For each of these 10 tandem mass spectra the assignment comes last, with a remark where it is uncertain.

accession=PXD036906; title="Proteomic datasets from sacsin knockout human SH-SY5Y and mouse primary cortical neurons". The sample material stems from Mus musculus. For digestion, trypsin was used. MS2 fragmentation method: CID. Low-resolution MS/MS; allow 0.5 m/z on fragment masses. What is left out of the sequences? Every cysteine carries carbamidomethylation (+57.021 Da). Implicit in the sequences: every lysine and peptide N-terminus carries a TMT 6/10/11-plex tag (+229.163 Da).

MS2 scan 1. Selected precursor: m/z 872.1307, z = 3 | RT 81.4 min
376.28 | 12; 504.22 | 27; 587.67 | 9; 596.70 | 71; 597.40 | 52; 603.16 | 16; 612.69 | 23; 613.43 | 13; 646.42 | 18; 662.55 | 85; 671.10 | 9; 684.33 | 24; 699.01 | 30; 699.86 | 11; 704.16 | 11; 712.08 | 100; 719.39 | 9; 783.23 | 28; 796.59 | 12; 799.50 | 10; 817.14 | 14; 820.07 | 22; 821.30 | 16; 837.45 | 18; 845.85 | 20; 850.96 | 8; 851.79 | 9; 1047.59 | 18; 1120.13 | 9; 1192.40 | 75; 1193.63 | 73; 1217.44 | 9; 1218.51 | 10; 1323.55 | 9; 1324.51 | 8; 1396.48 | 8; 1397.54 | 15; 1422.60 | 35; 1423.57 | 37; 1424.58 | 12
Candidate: QTLFTPSYGVVPCCASLQK
Estimated probability: 90%
Mass error: +0.1 ppm | Backbone bonds with an ion: 6 of 18
Fragment assignments: 504.22: y2, 596.70: y8^2+, 612.69: b9^2+, 646.42: y9^2+, 662.55: b10^2+, 704.16: y4, 712.08: b11^2+, 719.39: b4, 1120.13: b18^2+ or y18-18^2+, 1192.40: y8, 1323.55: b10, 1324.51: b10 isotope, 1422.60: b11, 1423.57: b11 isotope

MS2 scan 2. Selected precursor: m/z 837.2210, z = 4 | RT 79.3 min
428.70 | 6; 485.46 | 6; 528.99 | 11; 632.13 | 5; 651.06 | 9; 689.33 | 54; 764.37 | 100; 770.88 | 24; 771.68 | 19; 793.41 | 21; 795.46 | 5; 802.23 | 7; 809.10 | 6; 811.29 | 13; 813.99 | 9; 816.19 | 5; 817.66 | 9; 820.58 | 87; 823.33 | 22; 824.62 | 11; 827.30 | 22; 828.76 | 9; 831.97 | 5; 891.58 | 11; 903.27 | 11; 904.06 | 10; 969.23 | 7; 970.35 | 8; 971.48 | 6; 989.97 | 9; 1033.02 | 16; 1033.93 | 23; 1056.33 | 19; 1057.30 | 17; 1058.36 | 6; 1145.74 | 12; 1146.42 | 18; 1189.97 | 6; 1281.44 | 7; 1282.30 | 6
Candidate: ANSLQLLSPQPGEQLPPEMTVARPSVK
Estimated probability: 60%
Alternatives: anything else (confidence 40%)
Fragment assignments: 528.99: b8^2+, 689.33: y17^3+, 764.37: y19^3+, 770.88: y12^2+, 793.41: y20^3+, 827.30: y13^2+, 891.58: y14^2+, 1033.02: y17^2+, 1056.33: b18-18^2+ or b8, 1145.74: y19^2+

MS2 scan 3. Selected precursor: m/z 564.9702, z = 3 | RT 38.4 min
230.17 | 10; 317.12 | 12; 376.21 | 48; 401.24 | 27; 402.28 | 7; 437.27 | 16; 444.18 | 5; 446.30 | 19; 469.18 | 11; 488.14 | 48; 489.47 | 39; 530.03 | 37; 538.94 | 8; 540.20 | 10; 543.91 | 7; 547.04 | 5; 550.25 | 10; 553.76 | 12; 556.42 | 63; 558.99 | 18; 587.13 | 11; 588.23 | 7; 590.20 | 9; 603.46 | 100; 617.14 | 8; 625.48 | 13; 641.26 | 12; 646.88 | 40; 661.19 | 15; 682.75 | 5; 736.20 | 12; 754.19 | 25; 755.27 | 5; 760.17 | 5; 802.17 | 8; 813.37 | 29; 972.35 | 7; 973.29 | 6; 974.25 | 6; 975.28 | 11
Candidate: TSSVSSISQVSPER
Estimated probability: 90%
Mass error: -0.3 ppm | Backbone bonds with an ion: 5 of 13
Fragment assignments: 401.24: y3, 402.28: y3 isotope, 437.27: b7-18^2+, 446.30: b7^2+, 488.14: y4, 489.47: b8^2+, 553.76: b9^2+, 558.99: p-18^3+, 587.13: y5, 603.46: b10^2+, 646.88: b11^2+, 802.17: y7

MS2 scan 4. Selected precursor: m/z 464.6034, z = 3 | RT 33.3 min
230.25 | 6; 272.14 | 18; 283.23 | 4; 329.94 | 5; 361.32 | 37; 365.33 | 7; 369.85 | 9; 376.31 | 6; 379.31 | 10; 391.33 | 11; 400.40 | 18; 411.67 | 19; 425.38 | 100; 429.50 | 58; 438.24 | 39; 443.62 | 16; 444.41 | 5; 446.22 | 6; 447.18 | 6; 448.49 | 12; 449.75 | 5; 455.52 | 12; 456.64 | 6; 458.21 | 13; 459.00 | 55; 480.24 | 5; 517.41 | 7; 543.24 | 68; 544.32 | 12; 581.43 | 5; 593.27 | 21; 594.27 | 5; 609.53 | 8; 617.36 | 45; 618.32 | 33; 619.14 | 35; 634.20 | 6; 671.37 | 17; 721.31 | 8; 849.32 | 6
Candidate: HLLQQPAAER
Estimated probability: 99%
Mass error: -0.0 ppm | Backbone bonds with an ion: 6 of 9
Fragment assignments: 272.14: y5^2+, 361.32: b4^2+, 391.33: y7-18^2+, 400.40: y7^2+, 425.38: b5^2+, 446.22: y4, 480.24: b2, 543.24: y5, 544.32: y5 isotope, 593.27: b3, 594.27: b3 isotope, 609.53: b9^2+, 671.37: y6, 721.31: b4, 849.32: b5

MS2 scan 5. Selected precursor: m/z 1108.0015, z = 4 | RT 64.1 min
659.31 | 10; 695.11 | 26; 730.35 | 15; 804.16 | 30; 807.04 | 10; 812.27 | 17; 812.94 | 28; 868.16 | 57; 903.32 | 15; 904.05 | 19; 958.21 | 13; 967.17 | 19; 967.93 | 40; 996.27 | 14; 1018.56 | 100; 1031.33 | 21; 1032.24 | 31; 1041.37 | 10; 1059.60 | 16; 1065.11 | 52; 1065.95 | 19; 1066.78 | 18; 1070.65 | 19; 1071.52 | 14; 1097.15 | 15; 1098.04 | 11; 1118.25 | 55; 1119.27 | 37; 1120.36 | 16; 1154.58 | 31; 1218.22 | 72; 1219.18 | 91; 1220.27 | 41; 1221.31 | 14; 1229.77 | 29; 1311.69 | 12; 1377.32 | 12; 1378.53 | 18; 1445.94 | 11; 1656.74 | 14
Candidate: NPHVQQAAQNAAM(ox)GAAQGAMNQPQTQYSATPNYTYSNEM
Estimated probability: 85%
Alternatives: NPHVQQAAQNAAMGAAQGAM(ox)NQPQTQYSATPNYTYSNEM (confidence 5%)
These differ only in where the modification sits.
Mass error: -0.6 ppm | Backbone bonds with an ion: 13 of 38
Fragment assignments, taking the likeliest candidate: 659.31: b10^2+ or b4-18, 695.11: b11^2+, 730.35: b12^2+, 804.16: b13^2+, 868.16: b15^2+, 903.32: b16^2+, 967.93: b17^2+, 996.27: b18^2+, 1031.33: b19^2+, 1097.15: b20^2+, 1118.25: y9, 1119.27: y9 isotope, 1218.22: b22^2+, 1219.18: y10, 1220.27: y10 isotope, 1377.32: y12, 1656.74: b30^2+

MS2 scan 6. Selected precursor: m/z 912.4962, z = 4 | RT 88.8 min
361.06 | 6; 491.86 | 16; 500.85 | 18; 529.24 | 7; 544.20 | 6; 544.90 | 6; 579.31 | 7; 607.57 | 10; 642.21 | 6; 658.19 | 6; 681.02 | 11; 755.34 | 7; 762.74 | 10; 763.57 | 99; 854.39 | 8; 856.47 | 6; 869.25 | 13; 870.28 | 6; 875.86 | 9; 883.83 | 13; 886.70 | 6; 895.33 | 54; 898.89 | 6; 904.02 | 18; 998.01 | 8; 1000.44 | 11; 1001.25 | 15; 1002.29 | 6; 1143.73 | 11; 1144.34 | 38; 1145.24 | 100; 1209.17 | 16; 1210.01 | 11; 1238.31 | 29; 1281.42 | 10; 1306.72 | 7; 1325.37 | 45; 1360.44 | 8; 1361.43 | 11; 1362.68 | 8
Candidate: DLAEQTISSGEPPVATGAVLPASRPNFVIPEVR
Estimated probability: 90%
Mass error: -0.3 ppm | Backbone bonds with an ion: 7 of 32
Fragment assignments: 500.85: b7^2+, 529.24: b3, 658.19: b4, 681.02: b11^2+, 763.57: y22^3+, 854.39: y25^3+, 998.01: y19^2+, 1000.44: b7, 1144.34: y22^2+, 1209.17: y23^2+, 1360.44: b11

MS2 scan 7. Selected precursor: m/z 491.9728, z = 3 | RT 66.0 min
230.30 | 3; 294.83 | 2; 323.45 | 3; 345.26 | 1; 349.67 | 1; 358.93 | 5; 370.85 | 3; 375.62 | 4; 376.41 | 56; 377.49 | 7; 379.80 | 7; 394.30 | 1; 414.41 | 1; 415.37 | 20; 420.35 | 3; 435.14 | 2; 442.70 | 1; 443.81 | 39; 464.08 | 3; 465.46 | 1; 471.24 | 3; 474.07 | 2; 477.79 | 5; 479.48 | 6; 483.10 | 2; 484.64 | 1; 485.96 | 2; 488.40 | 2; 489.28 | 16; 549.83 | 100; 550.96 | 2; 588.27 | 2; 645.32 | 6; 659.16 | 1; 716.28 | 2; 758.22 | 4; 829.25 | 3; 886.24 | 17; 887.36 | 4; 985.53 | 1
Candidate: DINSVAGVLK
Estimated probability: 99%
Mass error: -0.2 ppm | Backbone bonds with an ion: 5 of 9
Fragment assignments: 376.41: y1, 377.49: y1 isotope, 379.80: b5^2+, 415.37: b6^2+, 443.81: b7^2+, 471.24: y2-18, 489.28: y2, 549.83: b9^2+, 645.32: y4, 758.22: b5, 829.25: b6, 886.24: b7, 887.36: b7 isotope

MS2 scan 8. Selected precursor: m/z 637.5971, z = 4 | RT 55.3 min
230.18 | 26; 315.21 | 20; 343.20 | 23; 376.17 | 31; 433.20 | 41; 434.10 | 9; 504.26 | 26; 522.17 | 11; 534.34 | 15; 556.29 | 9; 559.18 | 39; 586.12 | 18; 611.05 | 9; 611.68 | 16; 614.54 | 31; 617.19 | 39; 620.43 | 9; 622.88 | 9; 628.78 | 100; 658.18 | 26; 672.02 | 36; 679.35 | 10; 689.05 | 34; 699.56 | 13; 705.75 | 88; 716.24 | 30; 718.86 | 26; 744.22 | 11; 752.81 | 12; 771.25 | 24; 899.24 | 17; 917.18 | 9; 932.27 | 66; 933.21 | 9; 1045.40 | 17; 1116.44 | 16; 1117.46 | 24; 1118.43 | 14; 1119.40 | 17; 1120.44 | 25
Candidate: SATTVPSGLGAGEQTQEGLTGK
Estimated probability: 90%
Mass error: -0.0 ppm | Backbone bonds with an ion: 8 of 21
Fragment assignments: 376.17: y1, 433.20: y2, 434.10: y2 isotope, 534.34: y3, 586.12: b11^2+, 614.54: b12^2+, 679.35: b13^2+, 689.05: y11^2+, 752.81: y13^2+, 1045.40: y8-17, 1116.44: y21^2+

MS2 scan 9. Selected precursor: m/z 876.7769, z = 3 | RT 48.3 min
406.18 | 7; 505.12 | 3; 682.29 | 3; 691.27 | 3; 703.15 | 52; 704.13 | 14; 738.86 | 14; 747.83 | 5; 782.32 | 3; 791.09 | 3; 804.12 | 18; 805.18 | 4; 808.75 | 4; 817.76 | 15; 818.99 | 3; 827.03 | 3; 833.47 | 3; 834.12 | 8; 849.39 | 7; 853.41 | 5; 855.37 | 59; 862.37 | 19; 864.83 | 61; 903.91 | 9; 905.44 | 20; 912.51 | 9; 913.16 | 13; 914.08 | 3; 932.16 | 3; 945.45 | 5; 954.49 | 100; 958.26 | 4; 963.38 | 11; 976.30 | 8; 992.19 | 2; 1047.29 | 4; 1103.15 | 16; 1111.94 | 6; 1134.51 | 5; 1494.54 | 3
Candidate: AESTSSISSTNSLSAATTPTVGSSR
Estimated probability: 90%
Mass error: -0.0 ppm | Backbone bonds with an ion: 7 of 24
Fragment assignments: 406.18: y4, 505.12: y5, 682.29: b12-18^2+, 691.27: b12^2+, 703.15: y7, 704.13: y7 isotope, 738.86: b13-18^2+, 747.83: b13^2+, 782.32: b14-18^2+, 817.76: b15-18^2+, 827.03: b15^2+, 862.37: y18^2+ or b16^2+, 903.91: b17-18^2+, 905.44: y9 or b7, 913.16: b17^2+, 954.49: b18-18^2+, 963.38: b18^2+, 1103.15: b21-18^2+, 1111.94: b21^2+, 1134.51: y12

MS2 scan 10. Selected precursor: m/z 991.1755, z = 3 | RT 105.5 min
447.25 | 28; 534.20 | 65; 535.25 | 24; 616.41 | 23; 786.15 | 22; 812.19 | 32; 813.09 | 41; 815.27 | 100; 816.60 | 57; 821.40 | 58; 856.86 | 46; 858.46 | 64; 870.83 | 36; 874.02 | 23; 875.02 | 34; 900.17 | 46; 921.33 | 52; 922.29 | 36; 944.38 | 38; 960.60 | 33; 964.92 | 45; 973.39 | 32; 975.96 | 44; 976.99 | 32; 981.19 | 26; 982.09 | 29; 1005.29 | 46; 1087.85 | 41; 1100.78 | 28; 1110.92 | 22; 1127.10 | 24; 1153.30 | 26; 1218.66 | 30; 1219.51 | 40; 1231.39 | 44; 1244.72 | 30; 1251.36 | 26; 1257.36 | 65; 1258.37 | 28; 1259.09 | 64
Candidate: EFFQDDVFPDTAVTWEPALSAK
Estimated probability: 90%
Mass error: -0.3 ppm | Backbone bonds with an ion: 11 of 21
Fragment assignments: 447.25: y2, 534.20: y3, 535.25: y3 isotope, 616.41: y9^2+, 786.15: b11^2+, 812.19: b12-18^2+, 815.27: y6, 821.40: b12^2+, 870.83: b13^2+, 921.33: b14^2+, 944.38: y7, 981.19: y16^2+, 1005.29: b15-18^2+, 1127.10: b17^2+, 1219.51: b19^2+, 1231.39: y9, 1257.36: b8, 1258.37: b8 isotope